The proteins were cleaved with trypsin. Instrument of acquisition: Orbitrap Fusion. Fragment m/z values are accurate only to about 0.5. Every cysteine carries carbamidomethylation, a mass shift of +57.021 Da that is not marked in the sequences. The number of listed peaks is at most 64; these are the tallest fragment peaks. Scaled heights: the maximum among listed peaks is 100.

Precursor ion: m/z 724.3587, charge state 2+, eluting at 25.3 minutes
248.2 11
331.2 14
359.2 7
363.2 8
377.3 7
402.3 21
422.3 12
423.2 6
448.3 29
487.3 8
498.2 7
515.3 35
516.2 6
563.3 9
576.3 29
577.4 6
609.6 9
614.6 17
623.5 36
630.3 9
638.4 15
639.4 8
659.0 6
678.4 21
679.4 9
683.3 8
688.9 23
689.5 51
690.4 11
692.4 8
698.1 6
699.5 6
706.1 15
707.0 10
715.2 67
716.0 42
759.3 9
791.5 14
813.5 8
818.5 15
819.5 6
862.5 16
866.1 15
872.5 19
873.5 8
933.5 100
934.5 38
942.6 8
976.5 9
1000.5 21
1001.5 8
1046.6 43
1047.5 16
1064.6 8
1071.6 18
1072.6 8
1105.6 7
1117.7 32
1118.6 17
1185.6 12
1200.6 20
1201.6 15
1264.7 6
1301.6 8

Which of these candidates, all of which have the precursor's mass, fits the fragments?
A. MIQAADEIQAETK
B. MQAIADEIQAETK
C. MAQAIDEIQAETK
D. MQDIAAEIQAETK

C (MAQAIDEIQAETK). Matched b and y ions: 16 for A, 18 for B, 21 for C and 14 for D.

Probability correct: 99%
Assigned peaks:
248.2: y2
377.3: y3
448.3: y4
576.3: y5
689.5: y6
818.5: y7
933.5: y8
1046.6: y9
1117.7: y10
623.5: y11++
659.0: y12++
331.2: b3
402.3: b4
515.3: b5
630.3: b6
759.3: b7
872.5: b8
1000.5: b9
1071.6: b10
1200.6: b11
1301.6: b12
359.2: y3-H2O
614.6: y11-H2O++
498.2: b5-NH3
487.3: a5
715.2: prec-H2O++
516.2: b5 M+1
577.4: y5 M+1
690.4: y6 M+1
819.5: y7 M+1
873.5: b8 M+1
934.5: y8 M+1
1001.5: b9 M+1
1047.5: y9 M+1
1072.6: b10 M+1
1118.6: y10 M+1
1201.6: b11 M+1